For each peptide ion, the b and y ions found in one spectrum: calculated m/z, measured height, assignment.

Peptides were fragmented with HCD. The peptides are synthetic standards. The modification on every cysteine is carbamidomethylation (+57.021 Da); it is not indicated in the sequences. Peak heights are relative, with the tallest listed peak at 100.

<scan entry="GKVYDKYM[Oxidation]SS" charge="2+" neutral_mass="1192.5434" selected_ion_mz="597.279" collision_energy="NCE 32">
<masses>106.050 186.124 193.082 285.192 340.117 448.255 503.181 563.282 568.768 631.276 691.377 746.303 854.441 909.366 1001.476 1008.434</masses>
<heights>3 100 9 44 5 7 6 7 3 15 5 24 4 62 4 44</heights>
<ann>"y1" "b2" "y2" "b3" "y3" "b4" "y4" "b5" "y9++" "y5" "b6" "y6" "b7" "y7" "b8" "y8"</ann>
</scan>

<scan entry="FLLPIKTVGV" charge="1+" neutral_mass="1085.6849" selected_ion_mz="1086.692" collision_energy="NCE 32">
<masses>261.160 274.176 374.244 471.297 503.319 584.381 616.403 712.476 713.456 813.523 826.540 912.592 969.613</masses>
<heights>52 3 19 32 76 13 3 10 100 77 19 47 11</heights>
<ann>"b2" "y3" "b3" "b4" "y5" "b5" "y6" "b6" "y7" "b7" "y8" "b8" "b9"</ann>
</scan>

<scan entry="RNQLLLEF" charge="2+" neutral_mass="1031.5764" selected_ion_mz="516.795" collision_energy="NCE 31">
<masses>166.086 256.651 271.151 295.129 313.193 399.210 408.213 512.294 625.378 738.462 867.505</masses>
<heights>59 6 2 7 5 18 1 38 100 88 65</heights>
<ann>"y1" "b4++" "b2" "y2" "b5++" "b3" "y3" "b4" "b5" "b6" "b7"</ann>
</scan>

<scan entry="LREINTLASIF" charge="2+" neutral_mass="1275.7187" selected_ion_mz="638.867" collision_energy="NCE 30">
<masses>166.086 270.192 279.170 364.208 366.202 399.235 420.751 437.239 456.269 499.785 512.319 626.362 727.410 840.494 911.531 998.563 1111.647</masses>
<heights>34 2 31 22 4 2 30 2 15 14 6 11 58 32 46 100 16</heights>
<ann>"y1" "b2" "y2" "b6++" "y3" "b3" "b7++" "y4" "b8++" "b9++" "b4" "b5" "b6" "b7" "b8" "b9" "b10"</ann>
</scan>